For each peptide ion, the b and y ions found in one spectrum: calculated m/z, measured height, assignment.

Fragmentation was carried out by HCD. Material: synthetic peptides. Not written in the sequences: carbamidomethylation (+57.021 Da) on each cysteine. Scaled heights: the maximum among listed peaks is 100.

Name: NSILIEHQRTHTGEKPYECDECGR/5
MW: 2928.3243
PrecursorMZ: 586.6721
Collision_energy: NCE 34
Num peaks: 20
175.119 28 y1
202.082 41 b2
232.140 32 y2
315.166 29 b3
392.171 100 y3
521.214 83 y4
593.219 64 y9^2
636.241 69 y5
657.266 24 y10^2
708.306 35 y17^3
715.879 27 b12^2
753.992 72 y18^3
796.271 70 y6
797.006 96 y19^3
800.822 26 y13^2
834.701 63 y20^3
872.396 39 y21^3
925.314 41 y7
1088.377 17 y8
1185.430 87 y9

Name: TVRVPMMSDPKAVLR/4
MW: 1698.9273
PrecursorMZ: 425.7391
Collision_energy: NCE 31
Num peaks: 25
175.119 25 y1
201.123 7 b2
228.650 3 b4^2
277.176 15 b5^2
288.203 8 y2
293.705 6 y5^2
342.232 100 y6^2
357.224 14 b3
387.271 9 y3
399.745 2 y7^2
408.217 1 b7^2
443.261 9 y8^2
456.293 26 b4
458.309 62 y4
500.611 6 y13^3
508.781 15 y9^2
509.279 10 b14^3
533.634 5 y14^3
574.302 7 y10^2
586.404 26 y5
683.456 13 y6
684.386 27 b6
798.483 2 y7
815.427 3 b7
885.515 3 y8

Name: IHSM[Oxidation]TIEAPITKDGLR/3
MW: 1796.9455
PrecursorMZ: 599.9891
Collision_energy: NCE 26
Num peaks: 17
175.119 8 y1
251.150 70 b2
338.182 4 b3
345.224 17 y3
450.269 61 y8^2
460.251 19 y4
485.788 40 y9^2
498.745 5 b9^2
588.346 6 y5
689.394 30 y6
730.893 16 y13^2
774.409 100 y14^2
802.478 14 y7
828.392 26 b7
899.531 26 y8
970.568 7 y9
1099.611 8 y10

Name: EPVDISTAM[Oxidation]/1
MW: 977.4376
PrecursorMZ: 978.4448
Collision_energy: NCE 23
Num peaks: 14
166.053 10 y1
237.090 14 y2
326.171 2 b3
338.138 23 y3
425.170 95 y4
441.198 15 b4
538.254 26 y5
554.282 90 b5
641.314 45 b6
653.281 38 y6
742.362 36 b7
752.349 7 y7
813.399 100 b8
849.402 5 y8

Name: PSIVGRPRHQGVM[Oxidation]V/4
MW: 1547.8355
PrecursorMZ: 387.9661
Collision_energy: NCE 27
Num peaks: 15
118.086 11 y1
185.092 7 b2
265.122 2 y2
298.176 1 b3
305.687 1 b6^2
334.198 1 b9^3
376.884 2 b10^3
395.892 56 b11^3
397.245 1 b4
428.914 100 b12^3
432.264 1 b8^2
477.926 23 b13^3
500.794 1 b9^2
593.334 37 b11^2
642.868 21 b12^2

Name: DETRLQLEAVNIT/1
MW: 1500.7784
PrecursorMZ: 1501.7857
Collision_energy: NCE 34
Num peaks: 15
245.077 8 b2
346.124 7 b3
502.226 33 b4
615.310 15 b5
743.368 15 b6
759.425 3 y7
856.452 9 b7
985.495 61 b8
1056.532 10 b9
1155.600 10 b10
1156.668 10 y10
1257.716 100 y11
1269.643 20 b11
1382.727 26 b12
1386.759 59 y12

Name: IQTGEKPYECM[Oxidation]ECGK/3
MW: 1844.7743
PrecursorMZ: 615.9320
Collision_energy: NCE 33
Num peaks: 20
147.113 6 y1
204.134 18 y2
242.150 55 b2
343.198 5 b3
364.165 28 y3
400.640 6 y6^2
493.208 13 y4
595.220 17 y9^2
640.243 9 y5
659.267 29 y10^2
723.789 5 y11^2
752.299 24 y12^2
800.274 23 y6
802.823 96 y13^2
850.342 3 b14^2
866.852 14 y14^2
929.316 13 y7
1092.380 8 y8
1189.432 100 y9
1317.527 4 y10

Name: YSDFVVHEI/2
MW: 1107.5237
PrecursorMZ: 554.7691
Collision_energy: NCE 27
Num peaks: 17
132.102 4 y1
251.103 58 b2
261.145 2 y2
366.130 33 b3
372.208 1 y6^2
398.203 89 y3
424.701 2 b7^2
489.222 4 b8^2
497.272 52 y4
513.198 9 b4
596.340 39 y5
711.335 2 b6
743.409 45 y6
848.394 2 b7
858.436 100 y7
945.468 99 y8
977.436 2 b8

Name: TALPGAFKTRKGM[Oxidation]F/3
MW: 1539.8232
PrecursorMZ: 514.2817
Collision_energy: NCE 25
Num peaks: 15
166.086 1 y1
173.092 22 b2
286.176 8 b3
370.143 1 y3
498.238 1 y4
515.779 1 y8^2
551.297 1 y9^2
579.808 3 y10^2
628.334 100 y11^2
654.339 1 y5
684.876 27 y12^2
720.395 4 y13^2
755.387 1 y6
883.482 1 y7
1030.550 1 y8

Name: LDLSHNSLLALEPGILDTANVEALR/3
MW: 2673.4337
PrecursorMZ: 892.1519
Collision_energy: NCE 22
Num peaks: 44
175.119 5 y1
229.118 1 b2
288.203 2 y2
351.201 2 y6^2
359.240 6 y3
440.730 1 b8^2
488.283 7 y4
497.272 4 b9^2
532.790 16 b10^2
551.299 2 y10^2
566.293 1 b5
587.351 2 y5
589.332 12 b11^2
653.854 21 b12^2
680.336 1 b6
684.878 100 y13^2
701.394 9 y6
702.380 6 b13^2
730.891 7 b14^2
749.399 6 y14^2
767.368 1 b7
772.431 8 y7
787.433 10 b15^2
805.941 1 y15^2
841.460 2 y16^2
843.975 4 b16^2
873.479 10 y8
880.452 5 b8
901.488 1 b17^2
952.012 2 b18^2
987.531 1 b19^2
988.506 21 y9
993.536 9 b9
1044.552 1 b20^2
1064.573 13 b10
1094.086 1 b21^2
1101.590 19 y10
1177.658 8 b11
1214.674 2 y11
1271.695 3 y12
1306.700 34 b12
1368.748 23 y13
1460.774 1 b14
1497.791 2 y14

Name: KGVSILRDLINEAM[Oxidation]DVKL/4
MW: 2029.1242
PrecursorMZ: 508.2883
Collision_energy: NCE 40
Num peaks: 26
132.102 14 y1
186.124 6 b2
260.197 60 y2
285.192 10 b3
311.167 3 y5^2
346.686 2 y6^2
359.265 24 y3
372.224 7 b4
377.750 3 b7^2
435.264 92 b8^2
474.292 20 y4
485.308 6 b5
491.806 100 b9^2
515.948 1 y13^3
548.348 40 b10^2
605.369 53 b11^2
621.328 32 y5
669.891 20 b12^2
692.365 10 y6
705.409 3 b13^2
821.407 3 y7
836.440 1 b15^2
869.520 7 b8
982.604 10 b9
1095.688 4 b10
1209.731 2 b11